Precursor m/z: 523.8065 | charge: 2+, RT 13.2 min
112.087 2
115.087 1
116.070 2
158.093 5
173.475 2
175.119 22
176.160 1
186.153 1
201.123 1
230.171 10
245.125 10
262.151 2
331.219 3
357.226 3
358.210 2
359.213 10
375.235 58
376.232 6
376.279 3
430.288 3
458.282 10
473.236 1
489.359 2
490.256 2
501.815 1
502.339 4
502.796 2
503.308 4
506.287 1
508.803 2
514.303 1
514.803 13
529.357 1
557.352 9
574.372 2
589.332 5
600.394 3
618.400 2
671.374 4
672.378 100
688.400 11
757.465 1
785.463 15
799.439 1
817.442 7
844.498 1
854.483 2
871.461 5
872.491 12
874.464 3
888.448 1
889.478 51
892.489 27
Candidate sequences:
1) [TMT6plex]-EVVDISR	high
Mods: a TMT 6/10/11-plex tag on the N-terminus; Mass error: +1.3 ppm; Residues whose order the peaks leave open: none
Annotation: 112.087: immonium R-NH3; 158.093: y1-NH3; 175.119: y1; 201.123: int. IS; 230.171: tag ion; 245.125: y2-NH3; 262.151: y2; 331.219: a1; 357.226: y3-H2O; 358.210: y3-NH3; 359.213: b1; 375.235: y3; 430.288: a2; 458.282: b2; 473.236: y4-NH3; 514.803: parent-H2O^2+; 529.357: a3; 557.352: b3; 589.332: y5; 671.374: y6-NH3; 672.378: b4; 688.400: y6; 757.465: a5; 785.463: b5; 844.498: a6; 854.483: b6-H2O; 872.491: b6

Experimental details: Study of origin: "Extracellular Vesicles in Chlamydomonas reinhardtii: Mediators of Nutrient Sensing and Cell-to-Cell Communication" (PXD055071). Species of origin: Chlamydomonas reinhardtii. Digestion was done with trypsin. Recorded with HCD fragmentation (instrument: Orbitrap Fusion).